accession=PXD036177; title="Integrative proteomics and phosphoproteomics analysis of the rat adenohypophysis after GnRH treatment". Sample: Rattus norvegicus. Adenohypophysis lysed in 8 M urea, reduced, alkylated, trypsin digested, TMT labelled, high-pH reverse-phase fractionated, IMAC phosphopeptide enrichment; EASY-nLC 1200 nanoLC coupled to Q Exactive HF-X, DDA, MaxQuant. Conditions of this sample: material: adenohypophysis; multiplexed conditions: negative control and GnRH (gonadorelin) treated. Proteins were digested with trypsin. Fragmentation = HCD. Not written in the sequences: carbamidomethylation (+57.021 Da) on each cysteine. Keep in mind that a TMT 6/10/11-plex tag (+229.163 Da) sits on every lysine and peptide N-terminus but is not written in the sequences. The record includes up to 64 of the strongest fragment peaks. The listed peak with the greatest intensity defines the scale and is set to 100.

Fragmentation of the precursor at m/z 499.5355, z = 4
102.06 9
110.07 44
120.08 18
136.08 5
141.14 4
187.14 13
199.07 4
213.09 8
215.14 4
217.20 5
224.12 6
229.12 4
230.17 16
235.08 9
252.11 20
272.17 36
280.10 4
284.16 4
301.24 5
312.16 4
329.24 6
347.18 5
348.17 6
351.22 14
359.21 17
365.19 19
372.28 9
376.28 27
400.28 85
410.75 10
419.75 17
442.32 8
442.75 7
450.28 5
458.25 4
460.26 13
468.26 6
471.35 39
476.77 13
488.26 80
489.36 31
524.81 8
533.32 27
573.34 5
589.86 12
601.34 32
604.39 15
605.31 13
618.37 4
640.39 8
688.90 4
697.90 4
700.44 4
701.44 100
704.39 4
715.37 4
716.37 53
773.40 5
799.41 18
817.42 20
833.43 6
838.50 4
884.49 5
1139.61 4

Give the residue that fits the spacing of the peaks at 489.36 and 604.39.
Taking the difference yields 115.03, in agreement with aspartate (D), residue mass 115.03.

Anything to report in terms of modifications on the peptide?
No, nothing to report.

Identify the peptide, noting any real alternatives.
EELDTLLNHPDIK - 0.99

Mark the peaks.
376.28 = y(1), 489.36 = y(2), 604.39 = y(3), 701.44 = y(4), 351.22 = y(4)++, 838.50 = y(5), 419.75 = y(5)++, 476.77 = y(6)++, 533.32 = y(7)++, 589.86 = y(8)++, 640.39 = y(9)++, 697.90 = y(10)++, 359.21 = b(1), 488.26 = b(2), 601.34 = b(3), 716.37 = b(4), 817.42 = b(5), 471.35 = y(2)-H2O, 410.75 = y(5)-H2O++, 468.26 = y(6)-NH3++, 524.81 = y(7)-NH3++, 688.90 = y(10)-H2O++, 799.41 = b(5)-H2O, 1139.61 = b(8)-H2O, 460.26 = a(2), 573.34 = a(3), 187.14 = internal TL-CO, 213.09 = internal PD, 215.14 = internal TL, 224.12 = internal NH-CO, 229.12 = internal LD, 252.11 = internal NH, 365.19 = internal LNH, 102.06 = immonium E, 110.07 = immonium H, 230.17 = tag ion

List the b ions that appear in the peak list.
b1, b2, b3, b4 and b5.